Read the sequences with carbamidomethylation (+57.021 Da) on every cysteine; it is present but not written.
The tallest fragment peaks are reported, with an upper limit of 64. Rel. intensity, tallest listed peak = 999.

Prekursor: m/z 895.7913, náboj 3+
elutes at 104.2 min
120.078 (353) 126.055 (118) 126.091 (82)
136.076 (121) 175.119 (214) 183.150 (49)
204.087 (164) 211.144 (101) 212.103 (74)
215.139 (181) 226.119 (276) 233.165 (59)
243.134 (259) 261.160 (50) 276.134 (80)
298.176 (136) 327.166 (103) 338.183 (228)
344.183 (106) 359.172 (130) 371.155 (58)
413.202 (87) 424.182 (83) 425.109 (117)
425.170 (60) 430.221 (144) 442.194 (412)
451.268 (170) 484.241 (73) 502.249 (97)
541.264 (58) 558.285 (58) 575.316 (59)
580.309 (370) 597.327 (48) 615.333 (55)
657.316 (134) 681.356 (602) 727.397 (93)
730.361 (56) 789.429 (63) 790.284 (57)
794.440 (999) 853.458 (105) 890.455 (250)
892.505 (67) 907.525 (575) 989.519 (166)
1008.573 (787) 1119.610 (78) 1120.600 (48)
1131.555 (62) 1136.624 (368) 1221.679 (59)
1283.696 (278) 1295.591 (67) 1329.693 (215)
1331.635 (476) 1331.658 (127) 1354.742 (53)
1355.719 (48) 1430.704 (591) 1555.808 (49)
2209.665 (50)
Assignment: IETSALDSTNVEAAFQTILTEIYR, 99%
Mods: none
Theoretical neutral mass: 2684.3545 Da
Precursor mass error: -0.9 ppm
Intensity explained: 60%
Bond coverage: 17 of 23
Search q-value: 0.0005
Source protein: Ras-related protein Rab-11A (RAB11A, P62491)
Taxon: Homo sapiens
Specificity: one end was not made by the enzyme
Order not shown by the fragments: I1-E2, S4-A5, S8-V11, E12-A13
Fragment assignments:
120.078 (353)[imm(F)] 126.055 (118)[n/a] 126.091 (82)[n/a]
136.076 (121)[imm(Y)] 175.119 (214)[y_1] 183.150 (49)[n/a]
204.087 (164)[n/a] 211.144 (101)[n/a] 212.103 (74)[n/a]
215.139 (181)[a_2] 226.119 (276)[n/a] 233.165 (59)[n/a]
243.134 (259)[b_2] 261.160 (50)[n/a] 276.134 (80)[int. FQ]
298.176 (136)[n/a] 327.166 (103)[n/a] 338.183 (228)[y_2]
344.183 (106)[b_3] 359.172 (130)[n/a] 371.155 (58)[n/a]
413.202 (87)[b_4-H2O] 424.182 (83)[n/a] 425.109 (117)[n/a]
425.170 (60)[n/a] 430.221 (144)[n/a] 442.194 (412)[n/a]
451.268 (170)[y_3] 484.241 (73)[b_5-H2O] 502.249 (97)[b_5]
541.264 (58)[n/a] 558.285 (58)[n/a] 575.316 (59)[n/a]
580.309 (370)[y_4] 597.327 (48)[b_6-H2O] 615.333 (55)[b_6]
657.316 (134)[n/a] 681.356 (602)[y_5] 727.397 (93)[n/a]
730.361 (56)[b_7] 789.429 (63)[n/a] 790.284 (57)[n/a]
794.440 (999)[y_6] 853.458 (105)[n/a] 890.455 (250)[n/a]
892.505 (67)[n/a] 907.525 (575)[y_7] 989.519 (166)[n/a]
1008.573 (787)[y_8] 1119.610 (78)[y_9-NH3] 1120.600 (48)[n/a]
1131.555 (62)[b_11] 1136.624 (368)[y_9] 1221.679 (59)[n/a]
1283.696 (278)[y_10] 1295.591 (67)[n/a] 1329.693 (215)[n/a]
1331.635 (476)[b_13] 1331.658 (127)[n/a] 1354.742 (53)[y_11]
1355.719 (48)[n/a] 1430.704 (591)[n/a] 1555.808 (49)[n/a]
2209.665 (50)[n/a]

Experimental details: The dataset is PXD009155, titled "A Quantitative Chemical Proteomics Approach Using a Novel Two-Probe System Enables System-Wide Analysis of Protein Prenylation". Species in the dataset: Homo sapiens and Mus musculus. The peptides come from proteins digested with trypsin. The measurements were made on Q Exactive.